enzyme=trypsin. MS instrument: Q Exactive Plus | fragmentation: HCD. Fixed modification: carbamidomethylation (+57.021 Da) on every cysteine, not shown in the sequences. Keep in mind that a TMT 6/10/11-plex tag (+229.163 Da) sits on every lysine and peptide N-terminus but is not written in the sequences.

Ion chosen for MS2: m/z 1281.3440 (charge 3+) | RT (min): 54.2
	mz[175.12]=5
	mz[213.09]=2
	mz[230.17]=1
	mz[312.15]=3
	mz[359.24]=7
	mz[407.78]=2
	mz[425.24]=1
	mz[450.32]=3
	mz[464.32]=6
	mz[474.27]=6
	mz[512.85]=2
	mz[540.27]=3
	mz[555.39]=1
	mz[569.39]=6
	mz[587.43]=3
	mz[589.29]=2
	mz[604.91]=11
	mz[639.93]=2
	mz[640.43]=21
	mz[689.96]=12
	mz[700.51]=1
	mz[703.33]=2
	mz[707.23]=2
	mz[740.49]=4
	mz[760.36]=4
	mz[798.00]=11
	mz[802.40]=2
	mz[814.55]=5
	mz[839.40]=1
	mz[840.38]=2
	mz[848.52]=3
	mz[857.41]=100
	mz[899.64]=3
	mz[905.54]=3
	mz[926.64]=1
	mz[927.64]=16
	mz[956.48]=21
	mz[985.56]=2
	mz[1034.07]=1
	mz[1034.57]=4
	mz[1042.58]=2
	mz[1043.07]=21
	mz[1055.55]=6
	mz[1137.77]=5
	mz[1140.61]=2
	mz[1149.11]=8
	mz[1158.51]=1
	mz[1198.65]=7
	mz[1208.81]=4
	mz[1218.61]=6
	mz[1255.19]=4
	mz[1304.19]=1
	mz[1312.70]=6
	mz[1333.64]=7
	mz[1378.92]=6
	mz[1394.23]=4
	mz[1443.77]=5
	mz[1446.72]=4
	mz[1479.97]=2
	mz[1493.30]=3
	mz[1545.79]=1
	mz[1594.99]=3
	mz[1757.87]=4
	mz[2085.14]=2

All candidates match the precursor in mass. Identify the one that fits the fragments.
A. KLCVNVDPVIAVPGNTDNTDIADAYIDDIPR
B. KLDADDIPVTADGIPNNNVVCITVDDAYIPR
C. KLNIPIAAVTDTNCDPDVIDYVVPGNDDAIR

Chosen: C (KLNIPIAAVTDTNCDPDVIDYVVPGNDDAIR).

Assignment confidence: 99%
Fragment assignments: y1 = 175.12, int(DP) = 213.09, whole tag = 230.17, int(PDV) = 312.15, y3 = 359.24, b3^2+ = 407.78, int(PDVI) = 425.24, b4^2+ = 464.32, y4 = 474.27, b5^2+ = 512.85, int(PDVID) = 540.27, b6^2+ = 569.39, b1 = 587.43, y5 = 589.29, b7^2+ = 604.91, b8^2+ = 640.43, b9^2+ = 689.96, b2 = 700.51, y6 = 703.33, b10^2+ = 740.49, y7 = 760.36, b11^2+ = 798.00, b3 = 814.55, y8-H2O = 839.40, y8-NH3 = 840.38, b12^2+ = 848.52, y8 = 857.41, a4 = 899.64, b13^2+ = 905.54, b4 = 927.64, y9 = 956.48, b14^2+ = 985.56, b15-H2O^2+ = 1034.07, b15-NH3^2+ = 1034.57, b15^2+ = 1043.07, y10 = 1055.55, b6 = 1137.77, b17-NH3^2+ = 1140.61, b17^2+ = 1149.11, b18^2+ = 1198.65, b7 = 1208.81, y11 = 1218.61, b19^2+ = 1255.19, b20-NH3^2+ = 1304.19, b20^2+ = 1312.70, y12 = 1333.64, b9 = 1378.92, b21^2+ = 1394.23, b22^2+ = 1443.77, y13 = 1446.72, b10 = 1479.97, b23^2+ = 1493.30, y14 = 1545.79, b11 = 1594.99, y16 = 1757.87, b15 = 2085.14